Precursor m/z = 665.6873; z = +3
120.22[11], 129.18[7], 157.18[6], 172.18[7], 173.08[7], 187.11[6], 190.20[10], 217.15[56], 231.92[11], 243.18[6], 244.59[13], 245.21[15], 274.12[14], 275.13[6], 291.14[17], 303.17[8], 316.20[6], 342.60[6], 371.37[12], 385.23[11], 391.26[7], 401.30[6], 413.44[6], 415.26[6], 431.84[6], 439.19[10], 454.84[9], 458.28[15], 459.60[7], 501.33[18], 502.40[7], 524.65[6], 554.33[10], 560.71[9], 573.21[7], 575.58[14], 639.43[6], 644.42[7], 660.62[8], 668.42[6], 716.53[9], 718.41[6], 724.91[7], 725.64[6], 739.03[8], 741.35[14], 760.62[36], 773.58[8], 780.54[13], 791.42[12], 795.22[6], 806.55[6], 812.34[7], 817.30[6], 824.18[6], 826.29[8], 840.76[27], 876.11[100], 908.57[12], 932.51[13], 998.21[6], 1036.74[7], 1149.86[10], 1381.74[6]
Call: MLAC[Carbamidomethyl]AEAVLQKLDLTYR (confidence 99%)
Modified residues: carbamidomethylation on C4; Elemental formula: C87H147N23O26S2; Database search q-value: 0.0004; Protein: Serine--tRNA ligase (serS, A9VY49); Protein's organism: Methylorubrum extorquens; Precursor neutral mass: 1994.040 Da; Order not fixed by the main ion series: A7-V8, L12-L14, T15-R17
Peak labels:
439.19: y3
780.54: y6
908.57: y7
454.84: y7 2+
1036.74: y8
1149.86: y9
575.58: y9 2+
660.62: y11 2+
724.91: y12 2+
760.62: y13 2+
840.76: y14 2+
560.71: y14 3+
876.11: y15 2+
932.51: y16 2+
245.21: b2
316.20: b3
157.18: y1-H2O
458.28: b4-H2O
217.15: a2

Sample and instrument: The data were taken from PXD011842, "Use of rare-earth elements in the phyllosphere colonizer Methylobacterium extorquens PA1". The sample was prepared from Methylorubrum extorquens PA1. Recorded for this sample: strain: PA1; material: bacterial cells. The proteins were cleaved with trypsin. Mass spectrometer Orbitrap Fusion, fragmentation HCD. Fragments were measured at unit resolution, so match them within 0.5 m/z.